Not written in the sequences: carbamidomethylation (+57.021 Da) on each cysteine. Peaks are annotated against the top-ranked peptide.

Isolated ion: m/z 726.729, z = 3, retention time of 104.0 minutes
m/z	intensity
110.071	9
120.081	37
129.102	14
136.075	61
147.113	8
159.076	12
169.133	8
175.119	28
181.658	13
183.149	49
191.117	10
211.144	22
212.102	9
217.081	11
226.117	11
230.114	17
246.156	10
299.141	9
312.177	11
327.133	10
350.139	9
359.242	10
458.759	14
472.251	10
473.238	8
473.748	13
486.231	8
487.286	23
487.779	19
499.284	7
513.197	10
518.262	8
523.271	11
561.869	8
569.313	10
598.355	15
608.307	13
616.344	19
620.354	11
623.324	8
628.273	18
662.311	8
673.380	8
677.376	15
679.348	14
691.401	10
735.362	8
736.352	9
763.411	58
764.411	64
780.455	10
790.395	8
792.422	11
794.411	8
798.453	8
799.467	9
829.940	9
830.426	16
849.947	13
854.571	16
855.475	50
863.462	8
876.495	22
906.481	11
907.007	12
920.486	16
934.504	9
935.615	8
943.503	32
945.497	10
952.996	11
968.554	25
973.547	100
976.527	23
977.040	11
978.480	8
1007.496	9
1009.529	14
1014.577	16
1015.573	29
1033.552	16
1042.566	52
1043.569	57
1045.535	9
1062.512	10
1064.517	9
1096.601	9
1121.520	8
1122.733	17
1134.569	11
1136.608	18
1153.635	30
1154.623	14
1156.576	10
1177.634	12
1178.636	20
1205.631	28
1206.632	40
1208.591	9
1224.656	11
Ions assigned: y1 +R at 175.119 | y3 +AL at 359.242 | y5 +EQ at 616.344 | y6 +F at 763.411 | y7 +I at 876.495 | y8 +P at 973.547 | y9 +Y at 1136.608 | b8 at 943.503 | b8++ at 472.251 | b9 +V at 1042.566 | b10 +Y at 1205.631 | a9 at 1014.577 | a10 at 1177.634 | int(IFEQ) at 518.262 | imm(F) at 120.081 | imm(Y) at 136.075 | b9 isotope at 1043.569 | b10 isotope at 1206.632
Shortlist:
  INLDRPAYVYPIFEQALR [strong]
Chemical formula: C102H156N26O27 | Intensity explained: 35% | Bond coverage: 8 of 17 | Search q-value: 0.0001 | From protein: Conserved protein (Rv1867, P95148) | Protein positions: 161-178 | Taxon: Mycobacterium tuberculosis | Observed mass: 2177.165 Da | Order not shown by the fragments: I1-Y8, E14-Q15, A16-L17

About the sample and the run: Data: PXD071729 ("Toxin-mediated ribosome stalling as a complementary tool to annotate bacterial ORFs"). Derived from Mycobacterium tuberculosis H37Rv. The protein sample was treated with trypsin for digestion. Mass spectrometer used: Orbitrap Eclipse.